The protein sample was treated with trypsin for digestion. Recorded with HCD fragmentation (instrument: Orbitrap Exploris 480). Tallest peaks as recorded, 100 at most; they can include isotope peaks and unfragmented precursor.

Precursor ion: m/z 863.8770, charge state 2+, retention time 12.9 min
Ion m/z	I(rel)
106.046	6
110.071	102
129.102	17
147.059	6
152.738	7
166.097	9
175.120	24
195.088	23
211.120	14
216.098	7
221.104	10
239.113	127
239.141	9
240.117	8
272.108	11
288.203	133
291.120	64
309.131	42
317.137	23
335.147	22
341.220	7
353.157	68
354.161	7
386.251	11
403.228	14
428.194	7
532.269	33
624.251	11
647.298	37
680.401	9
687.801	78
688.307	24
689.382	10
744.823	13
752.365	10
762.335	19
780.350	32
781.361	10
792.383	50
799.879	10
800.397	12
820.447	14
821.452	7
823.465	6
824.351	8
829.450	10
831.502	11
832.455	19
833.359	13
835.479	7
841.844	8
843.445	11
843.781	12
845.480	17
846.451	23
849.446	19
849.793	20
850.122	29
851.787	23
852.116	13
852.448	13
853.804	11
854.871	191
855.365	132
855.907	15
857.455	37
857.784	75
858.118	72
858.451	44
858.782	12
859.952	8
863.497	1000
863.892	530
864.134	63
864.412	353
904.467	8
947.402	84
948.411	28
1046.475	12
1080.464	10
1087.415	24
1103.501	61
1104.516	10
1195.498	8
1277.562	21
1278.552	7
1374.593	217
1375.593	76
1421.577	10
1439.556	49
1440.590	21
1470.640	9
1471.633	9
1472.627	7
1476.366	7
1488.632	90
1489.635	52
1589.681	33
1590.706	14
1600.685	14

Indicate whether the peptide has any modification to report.
Yes, the following: propionamide on C5.

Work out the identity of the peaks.
y1 +R (175.120); y2 +L (288.203); y3 +D (403.228); y4 +E (532.269); y5 +D (647.298); y6 +D (762.335); y8 +GQ (947.402); y9 +V (1046.475); y10 +G (1103.501); y11 +C[Propionamide] (1277.562); y12 +P (1374.593); y12 2+ (687.801); y13 +N (1488.632); y13 2+ (744.823); y14 +T (1589.681); b2 +HT (239.113); b3 +N (353.157); b5 +PC[Propionamide] (624.251); b7 +GV (780.350); b10 +GQD (1080.464); b11 +D (1195.498); b13 +ED (1439.556); y13-H2O (1470.640); b2-H2O (221.104); b3-H2O (335.147); a2 (211.120); precursor-H2O 2+ (854.871); int(TN) (216.098); int(PC[Propionamide]) (272.108); int(PC[Propionamide]GV) (428.194); imm(H) (110.071); b2 isotope (240.117); b3 isotope (354.161); y12 2+ isotope (688.307); y8 isotope (948.411); y12 isotope (1375.593); y13-H2O isotope (1471.633); y13-H2O 2nd isotope (1472.627); y13 isotope (1489.635)

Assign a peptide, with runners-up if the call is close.
HTNPC[Propionamide]GVGQDDEDLR
Match probability: 90%

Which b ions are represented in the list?
b2, b3, b5, b7, b10, b11 and b13.

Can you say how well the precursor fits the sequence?
That is an error of +1.0 ppm, since the calculated m/z is 863.8761.

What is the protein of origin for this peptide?
Bifunctional purine biosynthesis protein PurH (purH, B2URE6), residues 270 to 284.